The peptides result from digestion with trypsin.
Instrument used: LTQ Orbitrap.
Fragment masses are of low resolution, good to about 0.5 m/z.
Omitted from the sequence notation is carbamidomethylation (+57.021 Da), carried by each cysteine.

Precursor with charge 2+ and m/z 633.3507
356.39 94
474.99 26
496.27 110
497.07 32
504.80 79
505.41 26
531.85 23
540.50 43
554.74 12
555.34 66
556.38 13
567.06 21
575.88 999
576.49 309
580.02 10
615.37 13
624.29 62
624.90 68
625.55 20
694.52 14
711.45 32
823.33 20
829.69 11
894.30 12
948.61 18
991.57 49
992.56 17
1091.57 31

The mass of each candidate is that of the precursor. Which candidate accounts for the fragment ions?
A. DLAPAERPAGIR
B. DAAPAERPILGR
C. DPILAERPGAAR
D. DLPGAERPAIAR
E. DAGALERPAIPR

Choose B, DAAPAERPILGR. Match counts for b and y ions: 2 for A, 7 for B, 3 for C, 2 for D and 3 for E.

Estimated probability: 0.99
Ions assigned: y6++ or b7++ = 356.39, y9-H2O++ or y9-NH3++ = 496.27, y9++ = 504.80, y10++ = 540.50, y5 = 555.34, y5 13C = 556.38, y11++ = 575.88, prec-H2O++ = 624.29, y9-NH3 = 991.57, y9-NH3 13C = 992.56, b11 = 1091.57